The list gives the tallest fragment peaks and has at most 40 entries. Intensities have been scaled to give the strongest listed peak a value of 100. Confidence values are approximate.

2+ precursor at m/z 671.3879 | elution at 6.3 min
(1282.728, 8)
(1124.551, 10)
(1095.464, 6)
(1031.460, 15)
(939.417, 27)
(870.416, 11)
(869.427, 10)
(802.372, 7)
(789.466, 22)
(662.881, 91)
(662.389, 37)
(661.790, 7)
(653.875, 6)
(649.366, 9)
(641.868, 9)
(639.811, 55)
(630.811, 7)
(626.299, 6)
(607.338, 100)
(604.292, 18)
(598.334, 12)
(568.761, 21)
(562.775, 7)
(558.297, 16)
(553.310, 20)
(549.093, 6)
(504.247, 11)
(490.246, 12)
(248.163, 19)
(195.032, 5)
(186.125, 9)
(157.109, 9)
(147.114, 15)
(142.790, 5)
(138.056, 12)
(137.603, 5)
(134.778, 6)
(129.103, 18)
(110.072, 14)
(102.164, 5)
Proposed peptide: RLAPDRGSGLATK
Conf.: probable
Chemical formula: C56H100N20O18
Theoretical neutral mass: 1340.7524 Da
Cleavages seen: 3 of 12
From protein: CRISPR-associated protein, Cmr3 (DEACI_0432, A0A8S0Y4A1)
Residues: 190-202
Species: Acididesulfobacillus acetoxydans
Neutral mass: 1340.761 Da
Order not fixed by the main ion series: R1-D5, R6-A11
Peaks accounted for:
129.103 → y1-H2O
147.114 → y1
248.163 → y2
553.310 → b5
598.334 → b12++
662.389 → precursor-H2O++
662.881 → precursor-NH3++
789.466 → y8
Probable co-eluting peptide: AM[Oxidation]GKHEDFYTK/2 at m/z 671.81, with y4 558.297, y6 802.372, b9 1095.464, y9 1124.551

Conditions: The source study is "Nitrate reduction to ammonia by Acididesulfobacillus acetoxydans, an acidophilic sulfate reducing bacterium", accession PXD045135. Sampled organism(s): Acididesulfobacillus acetoxydans. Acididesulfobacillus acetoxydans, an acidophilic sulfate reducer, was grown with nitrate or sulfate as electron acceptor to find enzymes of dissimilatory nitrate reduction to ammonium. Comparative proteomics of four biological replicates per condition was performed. Experimental condition: strain: DSM 29876; material: cells; medium: anoxic basal medium with glycerol and yeast extract; time: mid-exponential phase; treatment: nitrate as electron acceptor (20 mM nitrate). Protease for the digest: trypsin. Fragmentation was carried out by HCD, with Orbitrap Exploris 480 as the instrument.